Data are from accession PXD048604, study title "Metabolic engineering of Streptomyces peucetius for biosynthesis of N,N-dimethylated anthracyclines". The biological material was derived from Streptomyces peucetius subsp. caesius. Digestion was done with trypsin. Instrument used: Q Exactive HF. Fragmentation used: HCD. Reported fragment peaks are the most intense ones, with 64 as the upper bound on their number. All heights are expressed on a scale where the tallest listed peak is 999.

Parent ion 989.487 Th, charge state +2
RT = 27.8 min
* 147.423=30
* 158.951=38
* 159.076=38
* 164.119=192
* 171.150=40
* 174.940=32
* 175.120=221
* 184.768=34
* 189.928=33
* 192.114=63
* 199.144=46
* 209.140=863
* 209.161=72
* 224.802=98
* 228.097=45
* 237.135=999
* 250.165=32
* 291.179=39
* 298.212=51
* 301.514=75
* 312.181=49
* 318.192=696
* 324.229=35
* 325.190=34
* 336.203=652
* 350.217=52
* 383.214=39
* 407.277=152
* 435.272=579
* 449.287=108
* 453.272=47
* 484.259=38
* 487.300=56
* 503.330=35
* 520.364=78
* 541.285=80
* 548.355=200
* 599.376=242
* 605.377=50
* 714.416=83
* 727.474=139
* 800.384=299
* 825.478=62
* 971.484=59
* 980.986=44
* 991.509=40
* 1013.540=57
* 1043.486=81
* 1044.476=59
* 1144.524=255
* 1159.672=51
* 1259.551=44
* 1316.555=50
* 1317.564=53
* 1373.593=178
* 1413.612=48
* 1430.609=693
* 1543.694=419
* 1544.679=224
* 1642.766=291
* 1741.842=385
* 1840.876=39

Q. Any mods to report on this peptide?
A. Yes, carbamidomethylation on C14.

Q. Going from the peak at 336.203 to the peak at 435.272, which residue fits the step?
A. The gap equals 99.069 and corresponds to valine (V), which has a residue mass of 99.068.

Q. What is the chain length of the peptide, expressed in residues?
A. 20 amino acid residues.

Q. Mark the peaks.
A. 175.120: y1+, 312.181: y2+, 383.214: y3+, 484.259: y4+, 541.285: y5+, 800.384: y7+, 1043.486: y10+, 1144.524: y11+, 1259.551: y12+, 1316.555: y13+, 1373.593: y14+, 1430.609: y15+, 1543.694: y16+, 1642.766: y17+, 1741.842: y18+, 1840.876: y19+, 237.135: b2+, 336.203: b3+, 435.272: b4+, 548.355: b5+, 605.377: b6+, 318.192: b3-H2O+, 209.140: a2+, 407.277: a4+, 520.364: a5+, 980.986: prec-NH3++, 159.076: int. TG, 171.150: int. VV-CO, 199.144: int. VV, 298.212: int. VVV, 1317.564: y13+ M+1

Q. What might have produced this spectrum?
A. HVVVIGGGDTGADC[Carbamidomethyl]VGTAHR, probability 99%

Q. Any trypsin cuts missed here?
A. It has none.

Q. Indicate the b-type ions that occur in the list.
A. b2, b3, b4, b5 and b6.

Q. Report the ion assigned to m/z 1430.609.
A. m/z 1430.609 represents y15+, namely the last 15 residues (GGGDTGADCVGTAHR), charge 1+.